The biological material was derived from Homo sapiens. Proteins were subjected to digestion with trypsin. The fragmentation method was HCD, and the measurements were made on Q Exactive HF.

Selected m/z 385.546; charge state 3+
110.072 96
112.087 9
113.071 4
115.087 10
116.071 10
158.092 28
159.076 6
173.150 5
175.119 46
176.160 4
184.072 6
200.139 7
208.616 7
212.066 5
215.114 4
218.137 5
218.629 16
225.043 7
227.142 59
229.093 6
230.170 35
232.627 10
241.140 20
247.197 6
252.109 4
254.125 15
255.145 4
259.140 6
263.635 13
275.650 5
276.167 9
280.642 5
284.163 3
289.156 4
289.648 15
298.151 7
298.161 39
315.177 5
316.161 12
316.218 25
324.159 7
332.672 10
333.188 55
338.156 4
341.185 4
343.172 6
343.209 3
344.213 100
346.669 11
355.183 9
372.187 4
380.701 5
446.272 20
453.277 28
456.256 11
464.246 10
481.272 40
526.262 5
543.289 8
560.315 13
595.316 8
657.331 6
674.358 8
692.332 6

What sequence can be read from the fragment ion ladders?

Precursor neutral mass is 1153.616 Da (m/z 385.546, charge state 3+).

y series, reading in from the C-terminus, initial value water plus a proton (19.018):
y1 175.119: +156.101 = R
y2 276.167: +101.048 = T
y3 333.188: +57.021 = G
y4 446.272: +113.084 = L/I
y5 560.315: +114.043 = N
y6 674.358: +114.043 = N
From the last y ion to the intact peptide (MH+): 480.27 = a gap that could be H + N, after taking off the terminal +229.16

b series, read from the N-terminus, starting from a proton (1.007):
b1 344.213: +343.206 = N with the terminal +229.16
b2 481.272: +137.059 = H
b3 595.316: +114.044 = N

Record: peptide [TMT6plex]-NHNNIGTR, matched; mass 1153.616 Da, calculated. Caveat: nothing in these steps tells L from I.

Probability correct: 0.99
Peak assignments:
175.119,y1
276.167,y2
333.188,y3
446.272,y4
560.315,y5
674.358,y6
344.213,b1
481.272,b2
241.140,b2^2
595.316,b3
298.161,b3^2
355.183,b4^2
158.092,y1-NH3
259.140,y2-NH3
315.177,y3-H2O
316.161,y3-NH3
543.289,y5-NH3
657.331,y6-NH3
464.246,b2-NH3
232.627,b2-NH3^2
289.156,b3-H2O^2
289.648,b3-NH3^2
692.332,b4-NH3
346.669,b4-NH3^2
316.218,a1
453.277,a2
159.076,GT internal
229.093,NN internal
252.109,HN internal
110.072,imm. H
112.087,imm. R-NH3
230.170,tag ion